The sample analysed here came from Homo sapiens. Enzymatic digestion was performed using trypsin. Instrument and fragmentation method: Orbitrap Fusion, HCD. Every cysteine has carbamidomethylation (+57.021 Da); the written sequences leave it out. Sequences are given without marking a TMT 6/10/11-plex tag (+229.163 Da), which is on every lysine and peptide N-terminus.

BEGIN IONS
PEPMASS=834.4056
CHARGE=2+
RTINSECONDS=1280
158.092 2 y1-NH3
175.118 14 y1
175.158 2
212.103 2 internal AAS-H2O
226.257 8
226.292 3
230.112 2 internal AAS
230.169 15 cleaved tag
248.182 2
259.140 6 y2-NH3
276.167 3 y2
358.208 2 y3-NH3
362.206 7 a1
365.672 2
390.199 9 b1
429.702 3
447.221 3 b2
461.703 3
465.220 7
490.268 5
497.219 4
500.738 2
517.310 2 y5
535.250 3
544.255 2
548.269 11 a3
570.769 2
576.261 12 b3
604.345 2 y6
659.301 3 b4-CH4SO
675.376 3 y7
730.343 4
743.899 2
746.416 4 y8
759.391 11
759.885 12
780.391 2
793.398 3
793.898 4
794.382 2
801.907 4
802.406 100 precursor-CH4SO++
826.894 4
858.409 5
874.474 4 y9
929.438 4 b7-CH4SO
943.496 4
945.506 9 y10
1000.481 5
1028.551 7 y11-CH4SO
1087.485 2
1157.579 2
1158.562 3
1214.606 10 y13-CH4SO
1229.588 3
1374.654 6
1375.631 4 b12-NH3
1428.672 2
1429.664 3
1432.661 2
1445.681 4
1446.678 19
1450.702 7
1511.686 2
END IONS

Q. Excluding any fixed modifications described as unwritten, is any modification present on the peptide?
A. Yes, report oxidation on M4.

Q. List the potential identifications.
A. CGEM(+15.99)AQAASAAVTR - confident, 99%

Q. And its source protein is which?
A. Valine--tRNA ligase (VARS1, P26640), residues 682 to 695.

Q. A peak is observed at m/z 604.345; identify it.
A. Peak at m/z 604.345, assigned y6: the last 6 residues (SAAVTR), charge 1+.

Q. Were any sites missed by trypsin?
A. Zero missed sites.